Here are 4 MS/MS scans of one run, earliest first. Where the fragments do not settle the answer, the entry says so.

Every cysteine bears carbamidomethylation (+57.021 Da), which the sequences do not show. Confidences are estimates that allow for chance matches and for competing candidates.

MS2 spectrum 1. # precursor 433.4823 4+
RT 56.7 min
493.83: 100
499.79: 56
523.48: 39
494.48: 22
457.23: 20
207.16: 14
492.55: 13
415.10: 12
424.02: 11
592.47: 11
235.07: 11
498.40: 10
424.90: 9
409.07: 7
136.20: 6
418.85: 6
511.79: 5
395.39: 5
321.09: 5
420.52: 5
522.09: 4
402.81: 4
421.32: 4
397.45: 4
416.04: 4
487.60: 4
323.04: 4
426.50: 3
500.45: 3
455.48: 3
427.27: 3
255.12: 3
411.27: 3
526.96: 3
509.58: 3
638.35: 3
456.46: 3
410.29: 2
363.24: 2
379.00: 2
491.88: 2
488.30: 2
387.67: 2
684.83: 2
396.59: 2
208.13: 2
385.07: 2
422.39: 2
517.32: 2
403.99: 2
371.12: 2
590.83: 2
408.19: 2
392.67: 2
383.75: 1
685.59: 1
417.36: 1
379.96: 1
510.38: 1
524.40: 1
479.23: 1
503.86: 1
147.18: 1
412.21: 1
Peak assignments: -
ID: none found

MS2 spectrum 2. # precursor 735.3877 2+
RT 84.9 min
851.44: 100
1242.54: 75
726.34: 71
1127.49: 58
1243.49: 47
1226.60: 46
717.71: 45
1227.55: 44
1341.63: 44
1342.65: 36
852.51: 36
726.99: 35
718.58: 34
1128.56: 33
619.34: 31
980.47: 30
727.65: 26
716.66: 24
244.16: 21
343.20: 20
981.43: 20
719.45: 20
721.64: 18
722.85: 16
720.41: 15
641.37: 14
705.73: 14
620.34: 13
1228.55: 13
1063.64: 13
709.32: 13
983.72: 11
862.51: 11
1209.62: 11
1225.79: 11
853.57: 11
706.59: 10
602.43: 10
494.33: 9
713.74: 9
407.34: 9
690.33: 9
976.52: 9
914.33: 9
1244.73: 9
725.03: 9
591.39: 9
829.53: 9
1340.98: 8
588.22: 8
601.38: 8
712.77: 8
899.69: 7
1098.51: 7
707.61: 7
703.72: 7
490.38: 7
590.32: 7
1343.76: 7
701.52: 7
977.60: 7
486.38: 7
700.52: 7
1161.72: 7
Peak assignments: 244.16 y2, 343.20 b3, 407.34 y3, 490.38 b4, 494.33 y4, 591.39 a5, 601.38 b5-H2O, 619.34 b5, 620.34 b5 M+1, 641.37 y5, 726.34 parent-H2O 2+, 829.53 b7, 851.44 y7, 852.51 y7 M+1, 976.52 b8, 977.60 b8 M+1, 980.47 y8, 981.43 y8 M+1, 1063.64 b9, 1127.49 y9, 1128.56 y9 M+1, 1209.62 b10-NH3, 1226.60 b10, 1227.55 b10 M+1, 1242.54 y10, 1243.49 y10 M+1, 1341.63 y11, 1342.65 y11 M+1
ID: KVDFEPIFSYPK
Estimated confidence: 99%
Runners-up: none found
Mass error: +0.4 ppm
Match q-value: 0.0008
From protein: NAD-capped RNA hydrolase NPY1 (NPY1, P53164)

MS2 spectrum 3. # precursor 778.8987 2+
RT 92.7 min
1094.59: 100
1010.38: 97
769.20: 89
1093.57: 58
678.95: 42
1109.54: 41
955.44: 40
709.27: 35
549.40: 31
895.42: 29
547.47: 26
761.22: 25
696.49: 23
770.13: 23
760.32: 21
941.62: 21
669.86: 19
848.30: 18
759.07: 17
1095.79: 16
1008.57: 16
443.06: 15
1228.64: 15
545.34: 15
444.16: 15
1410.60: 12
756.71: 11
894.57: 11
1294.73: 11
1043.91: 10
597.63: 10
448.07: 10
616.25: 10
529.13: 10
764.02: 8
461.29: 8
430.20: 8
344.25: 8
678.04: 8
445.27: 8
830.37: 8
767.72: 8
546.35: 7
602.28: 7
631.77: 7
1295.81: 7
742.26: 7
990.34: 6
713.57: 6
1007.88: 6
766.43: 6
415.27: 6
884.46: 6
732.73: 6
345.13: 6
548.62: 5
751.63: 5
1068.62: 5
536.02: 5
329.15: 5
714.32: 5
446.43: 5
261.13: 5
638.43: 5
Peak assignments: 430.20 y8 2+, 461.29 a4, 602.28 b5, 638.43 y6, 955.44 y9, 1068.62 y10
ID: ILFDLPGYSTSTSR
Estimated confidence: 40%
Runners-up: none found

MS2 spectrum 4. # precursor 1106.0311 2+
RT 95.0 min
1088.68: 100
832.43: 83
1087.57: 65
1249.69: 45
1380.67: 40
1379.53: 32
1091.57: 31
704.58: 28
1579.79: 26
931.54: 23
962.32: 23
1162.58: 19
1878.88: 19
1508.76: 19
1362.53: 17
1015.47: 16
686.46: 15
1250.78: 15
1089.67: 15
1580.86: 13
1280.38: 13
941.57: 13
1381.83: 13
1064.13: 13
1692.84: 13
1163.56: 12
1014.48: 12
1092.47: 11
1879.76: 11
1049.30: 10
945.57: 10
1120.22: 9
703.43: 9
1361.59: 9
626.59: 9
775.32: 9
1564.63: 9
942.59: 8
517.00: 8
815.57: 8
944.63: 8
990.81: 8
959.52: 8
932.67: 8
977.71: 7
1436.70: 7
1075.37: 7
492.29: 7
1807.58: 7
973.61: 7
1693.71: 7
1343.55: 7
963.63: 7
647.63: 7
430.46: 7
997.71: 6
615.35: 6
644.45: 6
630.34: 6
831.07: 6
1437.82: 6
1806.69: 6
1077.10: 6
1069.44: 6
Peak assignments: 615.35 b6-NH3, 630.34 y6-NH3, 686.46 b7-NH3, 703.43 b7, 775.32 y7, 832.43 y8, 931.54 y9, 932.67 y9 M+1, 944.63 b9-H2O, 945.57 b9-NH3, 1091.57 y10, 1092.47 y10 M+1, 1162.58 y11, 1163.56 y11 M+1, 1249.69 y12, 1250.78 y12 M+1, 1361.59 b13-H2O, 1379.53 b13, 1380.67 y13, 1381.83 y13 M+1, 1436.70 b14, 1437.82 b14 M+1, 1508.76 y14, 1564.63 b15, 1579.79 y15, 1580.86 y15 M+1, 1692.84 y16 or b16, 1878.88 b18, 1879.76 b18 M+1
ID: GSFINIAQMSACVGQQSVEGK
Estimated confidence: 99%
Runners-up: none found
Mass error: +0.7 ppm
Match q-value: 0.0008
From protein: DNA-directed RNA polymerase II subunit RPB1 (RPO21, P04050)

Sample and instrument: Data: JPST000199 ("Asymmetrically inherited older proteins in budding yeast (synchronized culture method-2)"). Sample source (organism): Saccharomyces cerevisiae. The study seeks yeast proteins whose older copies are preferentially retained by mother cells at division, which may contribute to replicative aging. Virgin G1 cells were grown through one synchronized cycle while newly synthesized proteins were labelled with stable-isotope amino acids; mother and daughter cells were then separated and their proteomes analysed in three datasets, each fractionated. The protein sample was treated with trypsin for digestion. Instrument of acquisition: LTQ Orbitrap. The fragment scans are low resolution (about ±0.5 m/z).